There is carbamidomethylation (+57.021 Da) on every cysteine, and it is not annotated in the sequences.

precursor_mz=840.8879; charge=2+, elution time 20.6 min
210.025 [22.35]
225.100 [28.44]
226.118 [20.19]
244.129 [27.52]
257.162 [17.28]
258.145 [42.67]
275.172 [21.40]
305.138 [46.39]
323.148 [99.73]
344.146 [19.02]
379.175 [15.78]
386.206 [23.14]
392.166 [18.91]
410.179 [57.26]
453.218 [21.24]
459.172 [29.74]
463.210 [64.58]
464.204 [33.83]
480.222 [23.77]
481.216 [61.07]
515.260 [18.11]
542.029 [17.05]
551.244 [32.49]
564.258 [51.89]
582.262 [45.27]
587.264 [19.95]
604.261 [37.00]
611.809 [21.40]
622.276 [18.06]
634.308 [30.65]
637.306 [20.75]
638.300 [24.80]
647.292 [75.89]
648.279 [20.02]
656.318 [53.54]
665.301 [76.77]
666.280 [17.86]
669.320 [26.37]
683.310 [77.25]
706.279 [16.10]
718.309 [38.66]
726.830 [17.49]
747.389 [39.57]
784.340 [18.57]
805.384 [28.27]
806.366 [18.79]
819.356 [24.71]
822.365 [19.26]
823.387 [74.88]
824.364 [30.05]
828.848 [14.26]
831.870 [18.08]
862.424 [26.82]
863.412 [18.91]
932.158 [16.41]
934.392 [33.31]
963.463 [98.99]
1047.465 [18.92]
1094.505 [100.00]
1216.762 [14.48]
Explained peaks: 275.172 (y2), 634.308 (y5), 747.389 (y6), 862.424 (y7), 963.463 (y8), 1094.505 (y9), 611.809 (y10++), 669.320 (y11++), 726.830 (y12++), 784.340 (y13++), 344.146 (b3), 459.172 (b4), 587.264 (b5), 718.309 (b6), 819.356 (b7), 410.179 (b7++), 934.392 (b8), 1047.465 (b9), 257.162 (y2-H2O), 258.145 (y2-NH3), 386.206 (y3-H2O)
Hits:
1. IDDDKMTDLTEEQK: 99%
Mods: none; Monoisotopic mass: 1679.7560 Da; Share of listed intensity explained: 35%; Cleavages seen: 10 of 13; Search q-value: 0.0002; Measured neutral mass: 1679.761 Da; Residues the ladder does not order: T10-E12, Q13-K14

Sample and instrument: The study characterises S-adenosylmethionine synthetase (PfSAMS) of Plasmodium falciparum with a conditional knockdown and proximity-dependent biotin identification (BioID). Parasite lines expressing PfSAMS fused to GFP-BirA were biotin-labelled, and biotinylated proteins from schizonts or gametocytes were enriched on streptavidin and compared with controls to define the PfSAMS interaction network. The digesting enzyme was trypsin. The peptide ions were fragmented by HCD.